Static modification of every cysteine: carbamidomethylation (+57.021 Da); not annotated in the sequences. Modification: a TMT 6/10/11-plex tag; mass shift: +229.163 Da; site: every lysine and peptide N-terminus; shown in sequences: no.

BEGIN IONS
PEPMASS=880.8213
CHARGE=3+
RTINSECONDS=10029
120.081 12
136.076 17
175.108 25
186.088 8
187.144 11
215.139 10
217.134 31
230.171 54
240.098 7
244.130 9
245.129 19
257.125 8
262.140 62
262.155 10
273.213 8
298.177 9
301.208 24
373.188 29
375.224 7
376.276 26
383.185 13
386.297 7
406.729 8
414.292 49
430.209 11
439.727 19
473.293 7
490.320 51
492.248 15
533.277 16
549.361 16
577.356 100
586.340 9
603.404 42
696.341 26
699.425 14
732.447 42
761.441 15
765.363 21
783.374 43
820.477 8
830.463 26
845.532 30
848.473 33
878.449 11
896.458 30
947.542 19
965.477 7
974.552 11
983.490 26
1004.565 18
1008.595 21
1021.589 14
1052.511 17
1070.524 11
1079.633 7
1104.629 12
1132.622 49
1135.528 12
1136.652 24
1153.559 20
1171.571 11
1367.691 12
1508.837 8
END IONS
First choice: ALYPSSVGQPFQGAYLEINK [high, 99%]
Modifications: only the fixed ones | Intensity explained: 62% | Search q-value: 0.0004 | From protein: Unconventional myosin-Ib (MYO1B, O43795) | Protein positions: 953-972 | Neutral mass: 2639.442 Da
Fragment assignments: 120.081 [imm. F]; 136.076 [imm. Y]; 186.088 [GQ internal]; 217.134 [PF-CO internal]; 230.171 [intact tag]; 244.130 [SVG internal]; 245.129 [PF internal]; 257.125 [QGA internal]; 273.213 [a1]; 301.208 [b1]; 373.188 [QPF internal]; 376.276 [y1]; 386.297 [a2]; 414.292 [b2]; 430.209 [GQPF internal]; 473.293 [y2-NH3]; 490.320 [y2]; 549.361 [a3]; 577.356 [b3]; 603.404 [y3]; 732.447 [y4]; 761.441 [b5]; 820.477 [a6]; 830.463 [b6-H2O]; 845.532 [y5]; 848.473 [b6]; 947.542 [b7]; 1004.565 [b8]; 1008.595 [y6]; 1079.633 [y7]; 1104.629 [a9]; 1132.622 [b9]; 1136.652 [y8]; 1508.837 [y11]

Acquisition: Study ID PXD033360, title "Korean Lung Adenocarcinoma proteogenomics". The sample derives from Homo sapiens. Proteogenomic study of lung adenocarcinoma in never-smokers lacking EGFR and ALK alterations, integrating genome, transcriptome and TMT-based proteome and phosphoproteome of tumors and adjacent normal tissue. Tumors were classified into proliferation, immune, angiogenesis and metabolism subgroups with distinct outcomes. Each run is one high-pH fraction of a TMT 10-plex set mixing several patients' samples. Conditions of this sample: material: lung tissue; clinical group: never-smoker lung adenocarcinoma without EGFR or ALK alteration; extract: tryptic peptides, high-pH reversed-phase fraction, global proteome; fraction: 14. The peptides result from digestion with trypsin. Instrument used: Q Exactive. Fragmentation used: HCD.